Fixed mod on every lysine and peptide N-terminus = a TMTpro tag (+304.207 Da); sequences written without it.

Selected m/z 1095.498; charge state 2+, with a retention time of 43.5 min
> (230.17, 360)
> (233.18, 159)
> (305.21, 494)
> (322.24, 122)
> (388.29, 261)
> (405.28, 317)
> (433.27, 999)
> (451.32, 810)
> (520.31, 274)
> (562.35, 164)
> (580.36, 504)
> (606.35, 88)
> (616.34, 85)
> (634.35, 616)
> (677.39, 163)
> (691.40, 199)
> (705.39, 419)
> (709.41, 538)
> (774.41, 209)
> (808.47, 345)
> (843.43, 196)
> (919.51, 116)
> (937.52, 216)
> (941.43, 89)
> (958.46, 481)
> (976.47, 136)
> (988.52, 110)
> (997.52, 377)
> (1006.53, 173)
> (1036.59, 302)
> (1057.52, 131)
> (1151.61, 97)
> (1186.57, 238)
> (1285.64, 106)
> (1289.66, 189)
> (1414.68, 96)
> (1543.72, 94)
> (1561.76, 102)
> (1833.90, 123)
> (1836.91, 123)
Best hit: QSNAS[Phospho]S[Phospho]DVEVEEK
Conf.: 99%
Modified residues: phosphorylation on S5 and phosphorylation on S6
Elemental formula: C72[13C]14H144N18[15N]4O39P2
Matched intensity: 65%
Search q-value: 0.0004
Neutral mass: 2188.981 Da
Peak assignments: 433.27: b1; 451.32: y1; 634.35: b3; 709.41: y3; 580.36: y2; 305.21: intact tag; 705.39: b4; 808.47: y4; 405.28: a1; 1036.59: y6; 520.31: b2; 937.52: y5; 774.41: b5-H3PO4; 691.40: y3-H2O; 562.35: y2-H2O; 677.39: a4; 919.51: y5-H2O; 1151.61: y7; 606.35: a3; 616.34: b3-H2O

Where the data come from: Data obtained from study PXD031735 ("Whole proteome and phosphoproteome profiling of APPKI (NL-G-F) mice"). Material from Mus musculus was analysed. The sample: material: brain. Digest: trypsin. The instrument was Q Exactive HF, and the fragmentation method was HCD.